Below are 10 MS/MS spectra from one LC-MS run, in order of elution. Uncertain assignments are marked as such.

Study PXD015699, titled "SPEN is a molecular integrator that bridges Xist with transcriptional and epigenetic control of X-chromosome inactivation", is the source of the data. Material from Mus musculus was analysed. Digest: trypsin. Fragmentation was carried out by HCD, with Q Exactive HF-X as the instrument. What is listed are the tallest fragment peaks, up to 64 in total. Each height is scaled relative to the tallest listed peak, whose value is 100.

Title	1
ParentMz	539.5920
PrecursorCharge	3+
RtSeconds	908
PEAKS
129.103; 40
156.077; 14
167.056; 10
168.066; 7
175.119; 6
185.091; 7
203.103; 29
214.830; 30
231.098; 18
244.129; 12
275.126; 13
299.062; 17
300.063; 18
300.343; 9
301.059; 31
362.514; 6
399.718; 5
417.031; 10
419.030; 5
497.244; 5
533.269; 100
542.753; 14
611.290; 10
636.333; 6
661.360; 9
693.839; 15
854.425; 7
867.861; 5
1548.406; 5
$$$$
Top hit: TEDKNSSGHKPSSSR, very likely
Precursor mass error: -0.5 ppm
Species: Mus musculus
Order not shown by the fragments: T1-E2, K4-G8, P11-S14
Assignments: y1 at 175.119; y5 at 533.269; y6 at 661.360; y7 2+ at 399.718; y12 2+ at 636.333; y13 2+ at 693.839; b2 at 231.098; b10 2+ at 542.753; a2 at 203.103; int PS at 185.091; int DK at 244.129

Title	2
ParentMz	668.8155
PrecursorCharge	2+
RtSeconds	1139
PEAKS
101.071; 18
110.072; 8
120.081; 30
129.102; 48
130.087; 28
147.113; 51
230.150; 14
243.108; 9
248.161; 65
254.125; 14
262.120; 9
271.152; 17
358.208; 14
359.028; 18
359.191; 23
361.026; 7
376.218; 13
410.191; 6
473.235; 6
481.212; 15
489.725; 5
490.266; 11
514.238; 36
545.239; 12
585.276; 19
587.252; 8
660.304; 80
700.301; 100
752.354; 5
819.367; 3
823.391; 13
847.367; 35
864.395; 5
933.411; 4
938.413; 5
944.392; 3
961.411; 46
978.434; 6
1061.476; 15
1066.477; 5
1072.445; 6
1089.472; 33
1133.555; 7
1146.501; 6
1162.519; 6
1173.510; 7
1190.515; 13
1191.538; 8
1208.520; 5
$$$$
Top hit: NRQDADFNQTK, near certain
Precursor mass error: -0.2 ppm
Species: Mus musculus
Order not shown by the fragments: N1-R2
Assignments: y1 at 147.113; y2 at 248.161; y3 at 376.218; y4 at 490.266; y6 at 752.354; y7 at 823.391; y8 at 938.413; y9 at 1066.477; b2 at 271.152; b4 at 514.238; b5 at 585.276; b6 at 700.301; b7 at 847.367; b8 at 961.411; b8 2+ at 481.212; b9 at 1089.472; b9 2+ at 545.239; b10 at 1190.515; y1-H2O at 129.102; y1-NH3 at 130.087; y2-H2O at 230.150; y3-H2O at 358.208; y3-NH3 at 359.191; y4-NH3 at 473.235; b2-NH3 at 254.125; b8-NH3 at 944.392; b9-NH3 at 1072.445; b10-NH3 2+ at 587.252; a8 at 933.411; a9 at 1061.476; a10 at 1162.519; precursor-NH3 2+ at 660.304; int NQ at 243.108; int FN at 262.120; Imm-Q at 101.071; Imm-F at 120.081

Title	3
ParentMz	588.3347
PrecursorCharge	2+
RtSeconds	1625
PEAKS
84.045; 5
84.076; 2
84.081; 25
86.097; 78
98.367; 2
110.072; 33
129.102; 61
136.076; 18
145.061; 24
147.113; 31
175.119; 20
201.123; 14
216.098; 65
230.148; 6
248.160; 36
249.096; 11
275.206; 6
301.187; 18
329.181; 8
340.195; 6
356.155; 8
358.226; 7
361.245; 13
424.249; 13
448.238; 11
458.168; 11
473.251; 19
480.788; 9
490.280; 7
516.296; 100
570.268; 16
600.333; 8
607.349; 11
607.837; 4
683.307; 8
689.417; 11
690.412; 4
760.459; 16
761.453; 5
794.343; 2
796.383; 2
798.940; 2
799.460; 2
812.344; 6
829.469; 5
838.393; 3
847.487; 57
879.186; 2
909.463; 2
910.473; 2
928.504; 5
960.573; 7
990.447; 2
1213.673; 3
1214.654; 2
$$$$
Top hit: SGAISAIKAETK, near certain
Precursor mass error: -0.8 ppm
Species: Mus musculus
Order not shown by the fragments: S1-G2
Assignments: y1 at 147.113; y2 at 248.160; y4 at 448.238; y6 at 689.417; y7 at 760.459; y8 at 847.487; y8 2+ at 424.249; y9 at 960.573; y9 2+ at 480.788; b2 at 145.061; b3 at 216.098; b4 at 329.181; b7 at 600.333; b9 at 799.460; b10 at 928.504; y1-H2O at 129.102; y2-H2O at 230.148; y8-H2O at 829.469; a4 at 301.187; int IS at 201.123; Imm-E-H2O at 84.045; Imm-K-NH3 at 84.081; Imm-L/I at 86.097

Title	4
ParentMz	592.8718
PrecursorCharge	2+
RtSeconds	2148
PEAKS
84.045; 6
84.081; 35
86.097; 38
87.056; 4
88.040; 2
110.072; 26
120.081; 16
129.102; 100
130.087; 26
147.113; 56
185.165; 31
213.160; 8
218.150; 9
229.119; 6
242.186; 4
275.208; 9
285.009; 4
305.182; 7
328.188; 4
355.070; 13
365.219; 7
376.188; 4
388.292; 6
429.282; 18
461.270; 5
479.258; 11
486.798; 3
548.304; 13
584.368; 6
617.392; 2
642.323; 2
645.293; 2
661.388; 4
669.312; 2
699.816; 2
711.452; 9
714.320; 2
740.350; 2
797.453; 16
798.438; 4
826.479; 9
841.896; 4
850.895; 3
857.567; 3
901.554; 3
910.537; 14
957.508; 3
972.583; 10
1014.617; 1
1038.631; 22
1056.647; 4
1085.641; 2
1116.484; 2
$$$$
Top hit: VIDLRAELKK, near certain
Precursor mass error: +0.2 ppm
Order not shown by the fragments: V1-I2, L4-E7
Assignments: y1 at 147.113; y2 at 275.208; y3 at 388.292; y7 2+ at 429.282; y8 at 972.583; y8 2+ at 486.798; b2 at 213.160; b3 at 328.188; b7 at 797.453; b8 at 910.537; b9 at 1038.631; y1-H2O at 129.102; y1-NH3 at 130.087; a2 at 185.165; int ID at 229.119; int LK at 242.186; Imm-E-H2O at 84.045; Imm-K-NH3 at 84.081; Imm-L/I at 86.097; Imm-D at 88.040
Likely co-fragmented peptide: VDKGIETDGSNLSGVSAK [z=3] - y2 at 218.150; y3 at 305.182; y5 at 461.270; y6 at 548.304; y7 at 661.388

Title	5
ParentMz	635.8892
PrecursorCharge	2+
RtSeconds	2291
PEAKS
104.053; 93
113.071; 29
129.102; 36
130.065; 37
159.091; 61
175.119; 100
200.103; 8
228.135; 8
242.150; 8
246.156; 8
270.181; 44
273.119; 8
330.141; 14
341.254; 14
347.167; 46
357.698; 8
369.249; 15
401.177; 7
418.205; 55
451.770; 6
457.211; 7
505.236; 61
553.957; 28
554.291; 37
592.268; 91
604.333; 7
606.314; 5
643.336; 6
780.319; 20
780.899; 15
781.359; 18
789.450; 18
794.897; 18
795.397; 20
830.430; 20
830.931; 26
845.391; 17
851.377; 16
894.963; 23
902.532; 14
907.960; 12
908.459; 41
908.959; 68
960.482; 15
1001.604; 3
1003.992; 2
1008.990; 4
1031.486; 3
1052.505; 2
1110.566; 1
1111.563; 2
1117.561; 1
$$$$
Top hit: VGLVIGKGGETIK, very likely
Precursor mass error: -1.4 ppm
Species: Mus musculus
Order not shown by the fragments: V1-L3, G6-K7, G8-K13
Assignments: y6 at 604.333; y8 at 789.450; y9 at 902.532; y9 2+ at 451.770; y10 at 1001.604; b3 at 270.181; b4 at 369.249; a2 at 129.102; a4 at 341.254

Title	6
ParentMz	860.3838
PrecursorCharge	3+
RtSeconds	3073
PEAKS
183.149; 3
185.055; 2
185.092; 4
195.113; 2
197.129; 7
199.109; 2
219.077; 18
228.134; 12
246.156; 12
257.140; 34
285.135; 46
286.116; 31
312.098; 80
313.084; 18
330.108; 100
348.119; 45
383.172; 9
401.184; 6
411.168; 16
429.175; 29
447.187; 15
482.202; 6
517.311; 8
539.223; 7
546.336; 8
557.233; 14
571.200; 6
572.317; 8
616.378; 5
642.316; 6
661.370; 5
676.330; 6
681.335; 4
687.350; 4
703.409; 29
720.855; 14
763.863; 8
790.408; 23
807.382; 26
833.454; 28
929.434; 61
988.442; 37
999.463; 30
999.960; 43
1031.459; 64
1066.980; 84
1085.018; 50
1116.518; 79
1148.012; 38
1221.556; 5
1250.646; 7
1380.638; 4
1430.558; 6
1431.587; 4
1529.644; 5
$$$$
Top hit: HFPGEDGDTDEEFWIKEDEKR, toss-up
Assignments: y5 at 676.330; y9 at 1250.646; y19 2+ at 1148.012; y20 2+ at 1221.556; b2 at 285.135; y10-H2O 2+ at 681.335; a2 at 257.140

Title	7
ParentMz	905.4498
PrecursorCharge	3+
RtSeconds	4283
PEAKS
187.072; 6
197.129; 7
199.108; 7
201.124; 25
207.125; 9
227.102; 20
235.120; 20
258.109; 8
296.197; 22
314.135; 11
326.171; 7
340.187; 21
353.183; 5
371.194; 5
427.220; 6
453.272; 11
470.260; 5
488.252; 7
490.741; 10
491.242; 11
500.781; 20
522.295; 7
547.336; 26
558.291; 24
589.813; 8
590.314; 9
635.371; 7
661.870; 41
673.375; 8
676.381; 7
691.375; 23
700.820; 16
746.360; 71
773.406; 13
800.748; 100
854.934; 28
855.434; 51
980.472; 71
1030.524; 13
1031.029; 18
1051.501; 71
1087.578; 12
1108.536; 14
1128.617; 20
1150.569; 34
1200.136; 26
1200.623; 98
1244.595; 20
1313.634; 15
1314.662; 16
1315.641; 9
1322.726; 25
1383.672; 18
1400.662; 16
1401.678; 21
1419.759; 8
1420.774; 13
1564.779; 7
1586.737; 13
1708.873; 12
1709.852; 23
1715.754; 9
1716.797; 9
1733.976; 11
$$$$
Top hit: KVTSLDELLEGESYVCASNEPFRK, very likely
Precursor mass error: +0.2 ppm
Species: Mus musculus
Order not shown by the fragments: K1-E7, L8-E10, G11-E12, C16-N19, P21-K24
Assignments: y4 at 547.336; y5 at 676.381; y9 at 1051.501; y10 at 1150.569; y11 at 1313.634; y12 at 1400.662; y14 at 1586.737; b7 at 773.406; b10 at 1128.617; b14 at 1564.779
Likely co-fragmented peptide: ISIPELLTHPYVQIQPHPGSQMAR [z=3] - b2 at 201.124; y7 at 746.360; y9 at 980.472; y10 at 1108.536; y15 at 1708.873

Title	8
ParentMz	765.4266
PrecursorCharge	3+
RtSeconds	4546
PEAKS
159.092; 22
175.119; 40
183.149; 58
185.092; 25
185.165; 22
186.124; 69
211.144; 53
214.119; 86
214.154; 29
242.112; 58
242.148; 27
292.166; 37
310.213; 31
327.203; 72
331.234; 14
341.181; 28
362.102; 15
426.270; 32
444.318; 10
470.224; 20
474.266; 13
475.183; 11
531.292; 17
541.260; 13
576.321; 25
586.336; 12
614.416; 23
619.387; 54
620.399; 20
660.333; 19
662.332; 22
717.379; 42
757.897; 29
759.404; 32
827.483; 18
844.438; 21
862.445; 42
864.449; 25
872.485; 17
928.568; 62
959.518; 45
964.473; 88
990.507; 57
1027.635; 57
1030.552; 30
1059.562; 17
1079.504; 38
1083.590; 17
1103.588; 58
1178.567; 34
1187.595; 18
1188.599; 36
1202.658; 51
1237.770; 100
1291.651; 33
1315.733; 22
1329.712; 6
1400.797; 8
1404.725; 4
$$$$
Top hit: KENIRPVWQLASLVENIER, very likely
Precursor mass error: +1.6 ppm
Species: Mus musculus
Order not shown by the fragments: E2-Q9, N16-E18
Assignments: y1 at 175.119; y4 at 531.292; y5 at 660.333; y6 at 759.404; y7 at 872.485; y8 at 959.518; y9 at 1030.552; y18 2+ at 1083.590; b9 2+ at 576.321; Imm-W at 159.092

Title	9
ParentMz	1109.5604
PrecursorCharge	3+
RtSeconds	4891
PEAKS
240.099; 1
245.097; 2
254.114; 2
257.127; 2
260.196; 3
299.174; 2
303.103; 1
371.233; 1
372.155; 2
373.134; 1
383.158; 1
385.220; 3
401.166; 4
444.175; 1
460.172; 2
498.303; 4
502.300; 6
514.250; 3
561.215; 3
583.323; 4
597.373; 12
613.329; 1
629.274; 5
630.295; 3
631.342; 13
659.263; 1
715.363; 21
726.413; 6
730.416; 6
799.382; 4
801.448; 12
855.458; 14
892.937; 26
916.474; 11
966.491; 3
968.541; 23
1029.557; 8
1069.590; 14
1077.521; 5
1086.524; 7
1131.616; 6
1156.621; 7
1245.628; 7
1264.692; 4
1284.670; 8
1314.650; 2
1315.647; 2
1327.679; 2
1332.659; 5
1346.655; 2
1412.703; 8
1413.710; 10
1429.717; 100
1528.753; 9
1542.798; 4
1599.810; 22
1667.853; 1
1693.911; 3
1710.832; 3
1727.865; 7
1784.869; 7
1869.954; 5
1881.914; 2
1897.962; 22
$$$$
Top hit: REVLVEEITSQEDAQGLPSSELDAVENQLK, near certain
Precursor mass error: +2.1 ppm
Species: Mus musculus
Order not shown by the fragments: R1-V3, A14-Q15, S20-E21, N27-Q28, L29-K30
Assignments: y2 at 260.196; y4 at 502.300; y5 at 631.342; y6 at 730.416; y7 at 801.448; y8 at 916.474; y9 at 1029.557; y11 at 1245.628; y12 at 1332.659; y13 at 1429.717; y13 2+ at 715.363; y14 at 1542.798; b3 at 385.220; b4 at 498.303; b5 at 597.373; b6 at 726.413; b7 at 855.458; b8 at 968.541; b9 at 1069.590; b10 at 1156.621; b11 at 1284.670; b12 at 1413.710; b13 at 1528.753; b15 at 1727.865; b16 at 1784.869; b16 2+ at 892.937; b17 at 1897.962; y3-NH3 at 371.233; y5-H2O at 613.329; y12-H2O at 1314.650; y12-NH3 at 1315.647; y13-NH3 at 1412.703; y20-NH3 2+ at 1077.521; b15-NH3 at 1710.832; a17 at 1869.954; int AQG at 257.127; int QGL at 299.174; int QED at 373.134; int PSSE at 401.166; int QEDA at 444.175; int PSSEL at 514.250; int PSSELD at 629.274

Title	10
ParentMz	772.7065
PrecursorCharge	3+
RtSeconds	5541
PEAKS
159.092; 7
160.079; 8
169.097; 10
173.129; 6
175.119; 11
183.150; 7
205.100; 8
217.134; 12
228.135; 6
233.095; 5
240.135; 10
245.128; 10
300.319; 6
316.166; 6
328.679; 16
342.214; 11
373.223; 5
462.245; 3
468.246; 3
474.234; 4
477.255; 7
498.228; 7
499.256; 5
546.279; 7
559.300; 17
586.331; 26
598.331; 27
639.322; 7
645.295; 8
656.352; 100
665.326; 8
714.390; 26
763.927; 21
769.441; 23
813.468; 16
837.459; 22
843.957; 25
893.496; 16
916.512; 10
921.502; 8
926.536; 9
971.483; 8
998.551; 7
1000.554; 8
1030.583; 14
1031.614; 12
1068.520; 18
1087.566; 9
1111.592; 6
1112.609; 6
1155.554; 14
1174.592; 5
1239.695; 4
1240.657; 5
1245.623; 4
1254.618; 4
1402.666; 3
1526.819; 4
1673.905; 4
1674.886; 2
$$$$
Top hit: MTPEGTGLQFVSPFAFEAMQK, very likely
Precursor mass error: +0.5 ppm
Species: Mus musculus
Order not shown by the fragments: M1-T2, P3-F10, F14-E17, A18-K21
Assignments: y4 at 477.255; y8 at 971.483; y9 at 1068.520; y10 at 1155.554; y11 at 1254.618; b2 at 233.095; a2 at 205.100
Likely co-fragmented peptide: GTKPFKPLEQLMGVFPAASGNFLPPTWR [z=4] - y1 at 175.119; y3 at 462.245; y4 at 559.300; y5 at 656.352; y6 at 769.441; y7 at 916.512; y9 at 1087.566; b15 at 1673.905